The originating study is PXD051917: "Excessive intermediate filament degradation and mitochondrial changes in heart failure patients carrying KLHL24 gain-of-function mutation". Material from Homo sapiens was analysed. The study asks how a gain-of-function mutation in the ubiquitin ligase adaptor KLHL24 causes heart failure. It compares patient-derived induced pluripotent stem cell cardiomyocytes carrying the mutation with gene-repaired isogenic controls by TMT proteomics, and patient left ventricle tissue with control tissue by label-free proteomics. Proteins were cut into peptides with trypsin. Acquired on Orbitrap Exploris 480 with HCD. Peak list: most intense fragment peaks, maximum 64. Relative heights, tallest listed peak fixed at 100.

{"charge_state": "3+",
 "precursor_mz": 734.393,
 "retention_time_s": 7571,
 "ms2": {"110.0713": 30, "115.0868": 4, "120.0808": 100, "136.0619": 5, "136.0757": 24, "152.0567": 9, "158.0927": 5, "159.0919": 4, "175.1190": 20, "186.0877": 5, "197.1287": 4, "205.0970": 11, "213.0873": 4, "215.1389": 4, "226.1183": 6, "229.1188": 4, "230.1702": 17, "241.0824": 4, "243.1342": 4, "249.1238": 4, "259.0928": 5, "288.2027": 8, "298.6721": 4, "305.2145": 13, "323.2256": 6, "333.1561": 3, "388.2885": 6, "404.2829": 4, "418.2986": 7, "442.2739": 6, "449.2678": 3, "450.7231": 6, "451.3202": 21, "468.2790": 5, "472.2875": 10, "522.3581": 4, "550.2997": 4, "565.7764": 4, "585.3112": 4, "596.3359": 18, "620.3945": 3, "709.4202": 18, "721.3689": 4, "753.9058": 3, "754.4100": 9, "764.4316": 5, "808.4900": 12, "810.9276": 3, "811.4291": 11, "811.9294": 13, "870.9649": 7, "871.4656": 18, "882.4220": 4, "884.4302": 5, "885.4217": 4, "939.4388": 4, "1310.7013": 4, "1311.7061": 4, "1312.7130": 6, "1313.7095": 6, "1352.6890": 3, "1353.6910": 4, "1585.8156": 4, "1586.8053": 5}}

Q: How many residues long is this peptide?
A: Residues: 15.

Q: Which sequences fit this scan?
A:
1. [+304.2071]-YQLVLEEEETIEFVR (99%)

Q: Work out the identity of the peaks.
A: {"120.0808": "imm(F)", "136.0757": "imm(Y)", "158.0927": "y1-NH3", "175.1190": "y1", "305.2145": "intact tag", "468.2790": "b1", "550.2997": "y4", "596.3359": "b2", "709.4202": "b3", "764.4316": "y6", "808.4900": "b4"}